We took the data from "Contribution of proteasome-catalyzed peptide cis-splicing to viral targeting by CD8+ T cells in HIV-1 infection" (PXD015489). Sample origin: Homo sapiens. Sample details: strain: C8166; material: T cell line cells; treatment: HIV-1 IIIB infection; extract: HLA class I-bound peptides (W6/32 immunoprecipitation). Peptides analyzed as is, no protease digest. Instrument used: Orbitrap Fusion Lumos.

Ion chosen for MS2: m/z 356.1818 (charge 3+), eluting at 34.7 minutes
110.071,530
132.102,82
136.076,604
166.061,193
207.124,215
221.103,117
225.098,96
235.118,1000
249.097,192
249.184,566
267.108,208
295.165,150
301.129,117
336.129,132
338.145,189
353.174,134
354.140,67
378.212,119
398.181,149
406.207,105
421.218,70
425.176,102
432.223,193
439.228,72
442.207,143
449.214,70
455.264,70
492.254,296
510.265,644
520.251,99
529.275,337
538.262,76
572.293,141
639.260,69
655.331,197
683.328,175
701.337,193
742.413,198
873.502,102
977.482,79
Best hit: AEHSLPHYL
Est. probability: 99%
Competing matches: -
PTMs: none
Molecular formula: C49H71N13O14
Precursor error: -0.7 ppm
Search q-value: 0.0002
From protein: Inactive glycosyltransferase 25 family member 3 (CERCAM, Q5T4B2)
Location: 42-50
Species: Homo sapiens
Observed mass: 1065.524 Da
Stretches of unproven order: A1-H3
Interpreted peaks:
110.071,530 Imm-H
132.102,82 y(1)
136.076,604 Imm-Y
166.061,193 ?
207.124,215 ?
221.103,117 ?
225.098,96 ?
235.118,1000 ?
249.097,192 ?
249.184,566 ?
267.108,208 ?
295.165,150 y(2)
301.129,117 ?
336.129,132 internal EHS-H2O
338.145,189 b(3)
353.174,134 ?
354.140,67 internal EHS
378.212,119 ?
398.181,149 internal PHY
406.207,105 ?
421.218,70 ?
425.176,102 b(4)
432.223,193 y(3)
439.228,72 ?
442.207,143 ?
449.214,70 ?
455.264,70 ?
492.254,296 ?
510.265,644 a(5)
520.251,99 b(5)-H2O
529.275,337 y(4)
538.262,76 b(5)
572.293,141 ?
639.260,69 ?
655.331,197 ?
683.328,175 ?
701.337,193 ?
742.413,198 ?
873.502,102 ?
977.482,79 y(8)-H2O